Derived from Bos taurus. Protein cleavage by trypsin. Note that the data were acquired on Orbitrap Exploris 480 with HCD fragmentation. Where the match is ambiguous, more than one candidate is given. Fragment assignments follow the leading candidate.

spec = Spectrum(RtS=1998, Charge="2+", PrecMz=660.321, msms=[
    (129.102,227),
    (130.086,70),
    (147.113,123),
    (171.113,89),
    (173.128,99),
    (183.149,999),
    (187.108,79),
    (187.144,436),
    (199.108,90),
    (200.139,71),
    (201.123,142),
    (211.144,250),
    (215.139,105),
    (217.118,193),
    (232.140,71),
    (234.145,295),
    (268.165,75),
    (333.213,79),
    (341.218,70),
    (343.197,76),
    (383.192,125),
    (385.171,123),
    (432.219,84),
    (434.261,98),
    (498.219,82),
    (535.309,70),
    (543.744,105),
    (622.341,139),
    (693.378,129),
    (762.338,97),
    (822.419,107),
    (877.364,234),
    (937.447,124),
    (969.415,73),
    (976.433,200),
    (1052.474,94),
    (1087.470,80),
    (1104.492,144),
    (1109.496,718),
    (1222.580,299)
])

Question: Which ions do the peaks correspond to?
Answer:
147.11 y1 +K
234.15 y2 +S
333.21 y3 +V
434.26 y4 +T
535.31 y5 +T
622.34 y6 +S
693.38 y7 +A
822.42 y8 +E
937.45 y9 +D
1052.47 y10 +D
1109.50 y11 +G
1222.58 y12 +L
211.14 b2 +PL
268.17 b3 +G
383.19 b4 +D
498.22 b5 +D
129.10 y1-H2O
130.09 y1-NH3
217.12 y2-NH3
969.42 b10-H2O
183.15 a2
171.11 LG internal
173.13 TV-CO internal
187.11 VS internal
201.12 TV internal

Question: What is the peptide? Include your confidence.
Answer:
1. PLGDDEASTTVSK	0.99

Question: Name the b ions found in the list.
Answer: b2, b3, b4 and b5.

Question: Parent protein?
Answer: Rhodopsin (RHO, P02699), residues 327 to 339.